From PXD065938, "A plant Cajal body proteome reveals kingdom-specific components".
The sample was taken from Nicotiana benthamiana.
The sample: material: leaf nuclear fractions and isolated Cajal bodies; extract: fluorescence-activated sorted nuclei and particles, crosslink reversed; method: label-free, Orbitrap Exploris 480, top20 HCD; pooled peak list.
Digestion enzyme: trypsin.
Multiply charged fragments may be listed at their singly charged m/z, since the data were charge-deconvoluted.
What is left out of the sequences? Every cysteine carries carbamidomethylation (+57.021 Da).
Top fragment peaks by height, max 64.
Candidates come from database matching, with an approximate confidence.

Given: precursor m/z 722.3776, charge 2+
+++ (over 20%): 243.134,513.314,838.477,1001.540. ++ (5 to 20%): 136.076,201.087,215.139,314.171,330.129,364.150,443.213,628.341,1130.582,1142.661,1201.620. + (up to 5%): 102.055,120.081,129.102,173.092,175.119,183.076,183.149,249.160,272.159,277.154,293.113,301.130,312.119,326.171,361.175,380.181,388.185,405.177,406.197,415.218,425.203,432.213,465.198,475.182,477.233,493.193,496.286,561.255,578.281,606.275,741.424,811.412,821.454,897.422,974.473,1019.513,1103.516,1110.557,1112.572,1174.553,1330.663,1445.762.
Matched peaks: y1 175.119, y4 513.314, y5 628.341, y6 741.424, y7 838.477, y8 1001.540, y9 1130.582, y10 1201.620, y11 1330.663, b2 243.134, b3 314.171, b4 443.213, b5 606.275, y4-NH3 496.286, y7-NH3 821.454, y9-H2O 1112.572, b4-H2O 425.203, a2 215.139, a4 415.218, a5 578.281, internal EA-CO 173.092, internal EA-H2O 183.076, internal EA 201.087, internal EY 293.113, internal EAE-H2O 312.119, internal PLD 326.171, internal EAE 330.129, internal AEY 364.150, internal EAEY 493.193, imm E 102.055, imm Y 136.076
Suggested sequence: LEAEYPLDPLQR
Est. probability: 99%
Also possible: none
PTMs: none
Formula: C65H102N16O21
Explained intensity: 88%
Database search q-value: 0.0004
Observed mass: 1442.741 Da